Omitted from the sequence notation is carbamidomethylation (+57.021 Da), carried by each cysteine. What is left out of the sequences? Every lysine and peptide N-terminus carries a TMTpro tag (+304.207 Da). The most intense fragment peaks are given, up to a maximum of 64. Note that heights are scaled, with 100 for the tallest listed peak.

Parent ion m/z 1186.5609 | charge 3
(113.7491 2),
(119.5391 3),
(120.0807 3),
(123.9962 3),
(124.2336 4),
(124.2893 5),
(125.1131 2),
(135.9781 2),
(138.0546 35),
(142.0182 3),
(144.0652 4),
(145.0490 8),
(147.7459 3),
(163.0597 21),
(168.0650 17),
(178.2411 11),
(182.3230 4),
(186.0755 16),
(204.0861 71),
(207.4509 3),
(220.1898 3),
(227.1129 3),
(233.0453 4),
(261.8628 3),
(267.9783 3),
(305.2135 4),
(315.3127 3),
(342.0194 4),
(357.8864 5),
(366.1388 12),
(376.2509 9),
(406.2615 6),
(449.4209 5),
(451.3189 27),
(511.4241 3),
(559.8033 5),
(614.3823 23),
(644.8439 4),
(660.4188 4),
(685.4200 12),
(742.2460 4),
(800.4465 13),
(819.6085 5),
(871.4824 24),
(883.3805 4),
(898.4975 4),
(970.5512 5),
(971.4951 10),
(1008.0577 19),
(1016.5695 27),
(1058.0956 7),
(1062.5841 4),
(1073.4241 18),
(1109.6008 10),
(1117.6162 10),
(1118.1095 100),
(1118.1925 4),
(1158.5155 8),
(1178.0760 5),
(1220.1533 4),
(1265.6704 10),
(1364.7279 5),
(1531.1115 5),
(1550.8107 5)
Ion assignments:
451.32 → y(1) +K
614.38 → y(2) +Y
685.42 → y(3) +A
800.45 → y(4) +D
871.48 → y(5) +A
970.55 → y(6) +V
1117.62 → y(7) +F
376.25 → b(1) +A
1062.58 → b(8)
898.50 → b(7)-17
138.05 → oxonium HexNAc fragment
144.07 → oxonium HexNAc fragment
168.07 → oxonium HexNAc-2H2O
186.08 → oxonium HexNAc-H2O
204.09 → oxonium HexNAc
366.14 → oxonium HexHexNAc
1016.57 → Y0(2+)
1118.11 → Y1(2+)
120.08 → imm(F)
305.21 → tag ion
ID: AGPNGTLFVADAYK carrying about 1525 Da of N-glycan of unsettled composition, taking the precursor as the M+1 isotope peak
Estimated confidence: 90%
Observed mass: 3556.661 Da

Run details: The sample was prepared from Homo sapiens. Sample details: strain: GSC456; material: glioblastoma stem cells; health: glioblastoma; fraction: 04. Protease used: trypsin. Instrument: Orbitrap Fusion Lumos, HCD.